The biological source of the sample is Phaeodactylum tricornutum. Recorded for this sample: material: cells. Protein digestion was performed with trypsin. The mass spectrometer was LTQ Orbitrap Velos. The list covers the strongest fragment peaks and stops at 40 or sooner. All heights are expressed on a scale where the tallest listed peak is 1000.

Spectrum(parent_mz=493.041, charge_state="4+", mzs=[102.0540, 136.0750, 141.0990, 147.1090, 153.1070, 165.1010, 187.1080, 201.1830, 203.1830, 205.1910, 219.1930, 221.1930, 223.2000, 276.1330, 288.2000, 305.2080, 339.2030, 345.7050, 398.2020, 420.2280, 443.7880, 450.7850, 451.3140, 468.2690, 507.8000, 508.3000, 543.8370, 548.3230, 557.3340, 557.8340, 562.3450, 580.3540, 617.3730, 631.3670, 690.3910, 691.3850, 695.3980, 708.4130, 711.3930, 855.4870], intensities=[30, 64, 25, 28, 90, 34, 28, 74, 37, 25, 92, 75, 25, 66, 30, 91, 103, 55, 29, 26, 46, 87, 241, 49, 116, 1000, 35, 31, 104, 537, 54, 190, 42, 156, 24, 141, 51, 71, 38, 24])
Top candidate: (+304.21)-YK(+304.21)DVFQEK(+304.21) (secure)
Chemical formula: C70[13C]21H145N20[15N]3O24 | Protein match: dihydrolipoyllysine-residue succinyltransferase (PTTT1_LOCUS31782, A0A8J9SZL0) | Species: Phaeodactylum tricornutum | Observed mass: 1968.135 Da
Peaks accounted for: 102.0540 (E immonium) | 136.0750 (Y immonium) | 276.1330 (internal-FQ) | 305.2080 (cleaved tag) | 345.7050 (y3-H2O++) | 450.7850 (b2++) | 451.3140 (y1) | 468.2690 (b1) | 508.3000 (b3++) | 557.8340 (b4++) | 562.3450 (y2-H2O) | 580.3540 (y2) | 631.3670 (b5++) | 691.3850 (y3-NH3) | 695.3980 (b6++) | 708.4130 (y3) | 855.4870 (y4)